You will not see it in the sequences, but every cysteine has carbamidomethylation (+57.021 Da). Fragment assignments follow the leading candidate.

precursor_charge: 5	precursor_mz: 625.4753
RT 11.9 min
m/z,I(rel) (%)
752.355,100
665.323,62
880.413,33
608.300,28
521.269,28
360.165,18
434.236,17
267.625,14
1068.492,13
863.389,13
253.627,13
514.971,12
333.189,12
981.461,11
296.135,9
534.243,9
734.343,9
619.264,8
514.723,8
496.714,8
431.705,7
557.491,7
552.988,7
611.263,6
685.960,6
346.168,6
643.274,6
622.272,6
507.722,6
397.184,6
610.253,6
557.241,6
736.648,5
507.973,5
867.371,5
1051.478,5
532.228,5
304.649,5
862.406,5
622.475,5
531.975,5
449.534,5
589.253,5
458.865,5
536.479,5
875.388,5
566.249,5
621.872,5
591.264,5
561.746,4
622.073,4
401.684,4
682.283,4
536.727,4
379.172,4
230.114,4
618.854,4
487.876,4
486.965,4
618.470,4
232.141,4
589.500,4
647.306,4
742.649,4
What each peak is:
ion	m/z
y2 +GR	232.141
y3 +T	333.189
y4 +T	434.236
y5 +S	521.269
y6 +S	608.300
y7 +G	665.323
y8 +S	752.355
y9 +Q	880.413
y10 +T	981.461
y11 +S	1068.492
y18++	875.388
b3 +HGT	296.135
b4 +T	397.184
b5 +H	534.243
b5++	267.625
b6 +G	591.264
b7++ +Q	360.165
b10++ +TGD	496.714
b13++ +TSG	619.264
b14+++ +H	458.865
b15+++ +S	487.876
b18++ +QSG	867.371
b20+++ +HG	643.274
b21+++ +Q	685.960
y7-H2O	647.306
y8-H2O	734.343
y9-H2O	862.406
y9-NH3	863.389
y9-H2O++	431.705
b4-H2O	379.172
b8-H2O++	401.684
b13-H2O++	610.253
parent-H2O^5	621.872
parent-NH3^5	622.073
internal QT	230.114
parent-NH3^5 isotope	622.272
parent-NH3^5 2nd isotope	622.475
First choice: HGTTHGQTGDTSGHSQSGHGQSTQSGSSTTGR
Confidence in the match: 99%
Close rivals: -
Precursor error: +0.6 ppm; Intensity explained: 76%; Taxon: Homo sapiens; Measured neutral mass: 3122.340 Da; Residues the ladder does not order: H1-T3, T8-D10, T11-G13, Q16-G18, H19-G20, G31-R32

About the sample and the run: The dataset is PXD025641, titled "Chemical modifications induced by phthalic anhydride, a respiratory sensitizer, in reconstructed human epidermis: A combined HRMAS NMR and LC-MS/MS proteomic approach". Source organism: Homo sapiens. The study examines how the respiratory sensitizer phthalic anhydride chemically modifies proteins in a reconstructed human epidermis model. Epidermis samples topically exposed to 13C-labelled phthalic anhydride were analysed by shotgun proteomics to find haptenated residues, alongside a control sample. Sample conditions: material: reconstructed human epidermis; treatment: phthalic anhydride (13C). Digested with trypsin. What were the spectra measured on? Q Exactive HF.